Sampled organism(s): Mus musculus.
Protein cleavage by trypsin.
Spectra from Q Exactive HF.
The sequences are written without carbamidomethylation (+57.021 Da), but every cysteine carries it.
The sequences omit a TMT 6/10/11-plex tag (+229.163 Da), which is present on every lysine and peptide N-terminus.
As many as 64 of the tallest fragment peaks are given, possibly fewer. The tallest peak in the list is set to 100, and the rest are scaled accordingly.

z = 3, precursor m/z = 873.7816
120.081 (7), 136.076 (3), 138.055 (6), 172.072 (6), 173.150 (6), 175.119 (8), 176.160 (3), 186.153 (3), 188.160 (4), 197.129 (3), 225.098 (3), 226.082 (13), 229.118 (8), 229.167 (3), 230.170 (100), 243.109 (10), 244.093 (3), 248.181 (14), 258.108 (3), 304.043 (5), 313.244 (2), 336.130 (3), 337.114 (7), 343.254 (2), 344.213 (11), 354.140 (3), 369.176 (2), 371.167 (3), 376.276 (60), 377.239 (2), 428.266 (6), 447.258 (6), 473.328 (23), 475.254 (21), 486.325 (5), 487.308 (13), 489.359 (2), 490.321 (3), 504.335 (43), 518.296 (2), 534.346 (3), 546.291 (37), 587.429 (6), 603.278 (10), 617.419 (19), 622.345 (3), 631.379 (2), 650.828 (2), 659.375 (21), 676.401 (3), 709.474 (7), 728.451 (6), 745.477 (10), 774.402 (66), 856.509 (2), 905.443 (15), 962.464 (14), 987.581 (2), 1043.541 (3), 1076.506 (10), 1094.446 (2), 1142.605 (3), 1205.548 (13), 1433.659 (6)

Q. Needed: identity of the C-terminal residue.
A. Lysine (K)

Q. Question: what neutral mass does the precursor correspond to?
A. 2618.323 Da = 3 × (m/z − 1.00728).

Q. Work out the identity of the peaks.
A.
172.072  GN internal
226.082  NE-H2O internal
229.118  LD internal
230.170  whole tag
243.109  QN internal
244.093  NE internal
344.213  b1
371.167  QNQ internal
376.276  y1
447.258  a2
475.254  b2
486.325  y2-H2O
487.308  y2-NH3
504.335  y2
518.296  a3
546.291  b3
617.419  y3
631.379  a4
659.375  b4
728.451  y4-NH3
745.477  y4
774.402  b5
856.509  y5-NH3
905.443  b6
962.464  b7
987.581  y6
1076.506  b8
1205.548  b9
1433.659  b11

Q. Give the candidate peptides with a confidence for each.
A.
  NMALDMGNEIDAQNQQIQK [0.99]